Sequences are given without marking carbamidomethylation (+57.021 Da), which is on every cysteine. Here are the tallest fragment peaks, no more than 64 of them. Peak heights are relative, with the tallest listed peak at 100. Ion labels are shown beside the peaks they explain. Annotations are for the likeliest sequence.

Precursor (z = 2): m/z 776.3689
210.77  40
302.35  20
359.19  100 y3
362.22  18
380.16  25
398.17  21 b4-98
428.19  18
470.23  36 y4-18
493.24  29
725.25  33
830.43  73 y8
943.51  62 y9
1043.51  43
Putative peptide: EAQS[+79.9663]LISAAIEPDK
Match confidence: 0.90
Other contenders: nothing close
Monoisotopic mass: 1550.7229 Da; Error: +0.2 ppm; Share of listed intensity explained: 56%; Backbone bonds with an ion: 3 of 13; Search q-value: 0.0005; Protein: Serine/arginine-rich splicing factor 11 (SRSF11, Q05519); Position in protein: 228-241

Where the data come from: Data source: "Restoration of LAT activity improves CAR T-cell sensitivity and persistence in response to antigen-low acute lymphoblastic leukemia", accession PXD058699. Source organism: Homo sapiens. The sample was digested using trypsin. Measurements were performed with Q Exactive HF-X as the instrument. Peaks come from MaxQuant's processed lists, in which most multiply charged fragments are given as 1+.